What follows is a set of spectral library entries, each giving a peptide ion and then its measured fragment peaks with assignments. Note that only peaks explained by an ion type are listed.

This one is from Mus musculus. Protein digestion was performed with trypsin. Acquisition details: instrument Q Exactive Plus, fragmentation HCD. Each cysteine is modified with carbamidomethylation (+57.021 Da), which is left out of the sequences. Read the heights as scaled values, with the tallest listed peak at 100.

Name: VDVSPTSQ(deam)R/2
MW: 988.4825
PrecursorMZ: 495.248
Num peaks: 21
70.066 39 immonium P
72.081 100 immonium V
74.060 2 immonium T
88.040 2 immonium D
175.118 14 y1+
187.107 29 a2+
215.102 36 b2+
284.124 3 int(DVS-H2O)
295.150 19 y5++
302.133 6 int(DVS)
314.170 7 b3+
329.662 3 y6-H2O++
338.664 4 y6++
383.193 2 b4-H2O+
391.194 3 y3+
492.239 6 y4+
572.266 3 y5-NH3+
589.292 54 y5+
676.323 49 y6+
775.391 27 y7+
890.419 15 y8+
Reliability: firm